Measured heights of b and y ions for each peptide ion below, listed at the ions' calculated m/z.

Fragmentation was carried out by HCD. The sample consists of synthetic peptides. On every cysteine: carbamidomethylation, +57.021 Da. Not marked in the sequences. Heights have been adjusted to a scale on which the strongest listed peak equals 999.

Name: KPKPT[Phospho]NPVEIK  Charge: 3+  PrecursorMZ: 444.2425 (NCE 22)
147.113   170 "y1"
226.155   130 "b2"
260.197   390 "y2"
293.184   70 "y5²⁺"
389.239   40 "y3"
471.744   50 "b8²⁺"
536.265   350 "b9²⁺"
585.361   210 "y5"
592.807   60 "b10²⁺"
601.813   999 "y10²⁺"
699.404   40 "y6"
746.360   40 "b6"
977.470   70 "y8"

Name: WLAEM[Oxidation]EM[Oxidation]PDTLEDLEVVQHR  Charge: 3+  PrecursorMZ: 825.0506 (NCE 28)
175.119   368 "y1"
300.171   579 "b2"
312.178   263 "y2"
371.208   105 "b3"
440.236   526 "y3"
498.267   53 "y8²⁺"
500.250   105 "b4"
539.305   579 "y4"
638.373   631 "y5"
767.416   789 "y6"
775.894   999 "y13²⁺"
849.412   368 "y14²⁺"
880.500   315 "y7"
913.933   210 "y15²⁺"
923.364   263 "b7"
987.451   473 "y16²⁺"
995.527   368 "y8"
1051.972   263 "y17²⁺"
1087.491   841 "y18²⁺"
1124.569   421 "y9"
1144.033   158 "y19²⁺"
1237.654   210 "y10"
1550.781   368 "y13"

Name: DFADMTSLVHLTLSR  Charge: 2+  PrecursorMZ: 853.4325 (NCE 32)
175.119   130 "y1"
262.151   100 "y2"
263.103   629 "b2"
334.140   260 "b3"
375.235   110 "y3"
449.167   460 "b4"
476.283   350 "y4"
513.309   100 "y9²⁺"
563.833   150 "y10²⁺"
580.207   90 "b5"
589.367   310 "y5"
629.353   170 "y11²⁺"
681.255   60 "b6"
686.866   100 "y12²⁺"
722.385   150 "y13²⁺"
726.426   999 "y6"
768.287   60 "b7"
795.919   70 "y14²⁺"
825.494   759 "y7"
881.371   80 "b8"
938.578   390 "y8"
1025.610   819 "y9"
1117.498   70 "b10"
1126.658   809 "y10"
1230.582   50 "b11"
1257.698   360 "y11"
1372.725   340 "y12"
1443.762   190 "y13"

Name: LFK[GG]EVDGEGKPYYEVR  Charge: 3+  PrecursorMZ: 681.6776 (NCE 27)
175.119   50 "y1"
261.160   130 "b2"
274.187   120 "y2"
413.708   200 "y6²⁺"
477.756   30 "y7²⁺"
503.298   170 "b3"
506.267   60 "y8²⁺"
566.293   60 "y4"
599.299   180 "y10²⁺"
609.312   30 "b10²⁺"
632.340   60 "b4"
656.812   140 "y11²⁺"
657.838   20 "b11²⁺"
706.346   180 "y12²⁺"
729.357   60 "y5"
731.409   70 "b5"
770.868   450 "y13²⁺"
826.409   999 "y6"
846.436   50 "b6"
885.423   20 "b14²⁺"
891.936   739 "y14²⁺"
965.471   190 "y15²⁺"
1011.526   60 "y8"
1032.500   70 "b8"
1089.521   60 "b9"
1197.590   50 "y10"
1217.616   30 "b10"
1312.617   30 "y11"
1411.685   30 "y12"

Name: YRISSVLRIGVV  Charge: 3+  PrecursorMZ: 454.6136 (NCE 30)
118.086   509 "y1"
217.155   60 "y2"
320.172   40 "b2"
488.290   260 "b8²⁺"
520.288   40 "b4"
543.361   140 "y5"
544.832   20 "b9²⁺"
573.343   929 "b10²⁺"
607.320   290 "b5"
622.877   999 "b11²⁺"
656.445   490 "y6"
706.388   120 "b6"
755.514   50 "y7"

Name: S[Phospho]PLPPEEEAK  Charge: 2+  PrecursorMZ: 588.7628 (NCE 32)
147.113   30 "y1"
218.150   40 "y2"
265.058   30 "b2"
351.669   10 "y6²⁺"
378.142   220 "b3"
400.195   270 "y7²⁺"
476.235   20 "y4"
605.278   10 "y5"
702.330   150 "y6"
799.383   999 "y7"
912.467   30 "y8"

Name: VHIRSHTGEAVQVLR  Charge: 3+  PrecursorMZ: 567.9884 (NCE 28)
175.119   151 "y1"
237.135   349 "b2"
288.203   35 "y2"
350.219   46 "b3"
365.709   209 "b6²⁺"
387.271   81 "y3"
416.233   221 "b7²⁺"
444.744   58 "b8²⁺"
486.777   35 "y9²⁺"
509.265   290 "b9²⁺"
515.330   197 "y4"
544.783   337 "b10²⁺"
594.318   93 "b11²⁺"
614.398   197 "y5"
658.347   116 "b12²⁺"
676.873   105 "y12²⁺"
685.436   209 "y6"
707.881   93 "b13²⁺"
730.411   197 "b6"
733.415   999 "y13²⁺"
801.945   81 "y14²⁺"
814.478   93 "y7"
871.500   325 "y8"
972.547   128 "y9"

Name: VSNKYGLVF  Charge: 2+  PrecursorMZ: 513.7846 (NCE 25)
166.086   999 "y1"
187.108   210 "b2"
265.155   290 "y2"
301.151   20 "b3"
381.711   90 "b7²⁺"
429.246   50 "b4"
431.245   80 "b8²⁺"
464.250   20 "y8²⁺"
592.309   40 "b5"
598.324   30 "y5"
649.330   50 "b6"
726.419   50 "y6"
762.414   749 "b7"
840.461   230 "y7"
861.483   400 "b8"
927.493   260 "y8"

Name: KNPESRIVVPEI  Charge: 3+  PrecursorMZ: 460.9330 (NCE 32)
132.102   679 "y1"
243.145   140 "b2"
261.145   20 "y2"
356.690   30 "b6²⁺"
358.197   100 "y3"
413.233   60 "b7²⁺"
462.767   420 "b8²⁺"
469.241   20 "b4"
512.301   999 "b9²⁺"
560.827   100 "b10²⁺"
625.349   150 "b11²⁺"
712.374   10 "b6"
924.526   50 "b8"
1023.595   60 "b9"

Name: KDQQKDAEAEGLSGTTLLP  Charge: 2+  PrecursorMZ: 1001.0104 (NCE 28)
116.071   60 "y1"
229.155   100 "y2"
244.129   40 "b2"
372.188   30 "b3"
500.246   40 "b4"
628.341   30 "b5"
657.320   60 "b12²⁺"
700.836   50 "b13²⁺"
729.347   50 "b14²⁺"
743.368   40 "b6"
779.871   130 "b15²⁺"
814.405   90 "b7"
815.420   30 "y16²⁺"
830.395   350 "b16²⁺"
879.449   30 "y17²⁺"
886.937   669 "b17²⁺"
943.479   999 "b18²⁺"
1014.485   70 "b9"
1143.528   120 "b10"
1200.549   50 "b11"
1313.633   90 "b12"